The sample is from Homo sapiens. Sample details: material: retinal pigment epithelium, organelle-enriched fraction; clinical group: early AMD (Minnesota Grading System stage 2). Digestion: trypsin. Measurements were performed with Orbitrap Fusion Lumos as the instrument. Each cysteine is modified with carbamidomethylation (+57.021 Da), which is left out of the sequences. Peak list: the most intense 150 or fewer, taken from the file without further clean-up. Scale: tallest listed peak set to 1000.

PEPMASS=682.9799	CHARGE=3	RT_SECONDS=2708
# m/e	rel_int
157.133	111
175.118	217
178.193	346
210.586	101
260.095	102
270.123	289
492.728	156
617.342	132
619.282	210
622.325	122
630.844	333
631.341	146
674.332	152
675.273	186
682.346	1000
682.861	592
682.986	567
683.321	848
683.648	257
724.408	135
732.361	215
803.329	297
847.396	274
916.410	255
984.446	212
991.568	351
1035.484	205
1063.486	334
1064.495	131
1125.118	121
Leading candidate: REEMEQLFHDDQGGVTR [0.99]
PTMs: none; Formula: C84H131N27O31S; Error: -2.3 ppm; Matched intensity: 31%; Bonds covered: 8 of 16; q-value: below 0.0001; Organism: Homo sapiens; Measured neutral mass: 2045.918 Da; Residues the ladder does not order: R1-E5, Q12-T16
Assignments:
175.118  y1
492.728  y9^2
617.342  y6
675.273  b5
732.361  y7
803.329  b6
847.396  y8
916.410  b7
984.446  y9
1035.484  a8
1063.486  b8
1064.495  b8 isotope